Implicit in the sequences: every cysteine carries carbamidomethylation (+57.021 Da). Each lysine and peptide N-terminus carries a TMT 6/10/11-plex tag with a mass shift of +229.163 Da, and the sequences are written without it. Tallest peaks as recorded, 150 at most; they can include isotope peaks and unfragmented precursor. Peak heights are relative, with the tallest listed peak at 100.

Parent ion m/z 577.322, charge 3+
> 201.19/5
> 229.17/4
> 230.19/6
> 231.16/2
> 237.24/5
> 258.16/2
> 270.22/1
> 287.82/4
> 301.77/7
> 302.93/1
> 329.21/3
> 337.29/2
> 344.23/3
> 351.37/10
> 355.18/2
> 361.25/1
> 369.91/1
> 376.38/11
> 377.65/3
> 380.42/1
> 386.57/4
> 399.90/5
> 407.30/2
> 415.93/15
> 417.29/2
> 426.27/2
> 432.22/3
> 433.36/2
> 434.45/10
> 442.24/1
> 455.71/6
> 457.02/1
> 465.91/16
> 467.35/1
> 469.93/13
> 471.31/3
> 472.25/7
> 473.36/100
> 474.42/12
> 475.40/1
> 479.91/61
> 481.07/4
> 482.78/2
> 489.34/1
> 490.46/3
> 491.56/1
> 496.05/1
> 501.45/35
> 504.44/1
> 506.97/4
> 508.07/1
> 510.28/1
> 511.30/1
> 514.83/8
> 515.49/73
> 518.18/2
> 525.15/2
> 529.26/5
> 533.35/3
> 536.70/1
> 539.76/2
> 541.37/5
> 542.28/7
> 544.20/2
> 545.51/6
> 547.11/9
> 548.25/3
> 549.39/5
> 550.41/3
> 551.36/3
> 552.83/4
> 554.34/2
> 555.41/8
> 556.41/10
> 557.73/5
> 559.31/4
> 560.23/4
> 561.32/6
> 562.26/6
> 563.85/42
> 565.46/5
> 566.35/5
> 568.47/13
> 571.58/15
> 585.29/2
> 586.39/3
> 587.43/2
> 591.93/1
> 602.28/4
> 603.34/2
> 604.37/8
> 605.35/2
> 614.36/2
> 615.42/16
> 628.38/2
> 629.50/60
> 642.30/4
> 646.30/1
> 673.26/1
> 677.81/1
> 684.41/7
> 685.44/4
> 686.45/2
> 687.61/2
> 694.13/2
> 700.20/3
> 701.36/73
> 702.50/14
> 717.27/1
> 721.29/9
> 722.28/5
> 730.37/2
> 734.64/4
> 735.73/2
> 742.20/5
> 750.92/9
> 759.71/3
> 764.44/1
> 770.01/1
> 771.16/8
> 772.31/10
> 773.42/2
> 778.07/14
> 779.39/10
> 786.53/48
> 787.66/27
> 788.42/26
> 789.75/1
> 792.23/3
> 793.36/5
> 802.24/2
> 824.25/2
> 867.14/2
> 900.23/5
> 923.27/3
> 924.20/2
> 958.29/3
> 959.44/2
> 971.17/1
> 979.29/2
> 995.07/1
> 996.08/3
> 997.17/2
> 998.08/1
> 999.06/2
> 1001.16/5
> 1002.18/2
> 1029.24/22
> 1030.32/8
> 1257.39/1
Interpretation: RSEVPCAPMPK 99%
Modified residues: only the fixed ones; Calculated monoisotopic mass: 1728.9421 Da; Share of listed intensity explained: 42%; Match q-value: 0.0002; Neutral mass: 1728.944 Da; Order not fixed by the main ion series: R1-E3, V4-C6, A7-P8
Marked peaks: 351.37 b(4)++ or y(4)++ | 376.38 y(1) | 473.36 y(2) | 474.42 y(2) isotope | 479.91 b(6)++ | 515.49 y(7)++ or b(7)++ | 563.85 b(8)++ | 571.58 parent-H2O+++ | 602.28 b(3) | 604.37 y(3) | 605.35 y(3) isotope | 629.50 y(9)++ or b(9)++ | 701.36 y(4) or b(4) | 772.31 y(5) | 773.42 y(5) isotope

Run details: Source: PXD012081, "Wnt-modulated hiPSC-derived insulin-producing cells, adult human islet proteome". The material is from Homo sapiens. Recorded for this sample: run type: fraction series; material: hiPSC-derived pancreatic endocrine cells and adult pancreatic islets (mixed in TMT pool); extract: basic pH reversed-phase peptide fraction. The peptides come from proteins digested with trypsin. How were the spectra acquired? On Orbitrap Fusion, using CID. Fragment masses are of low resolution, good to about 0.5 m/z.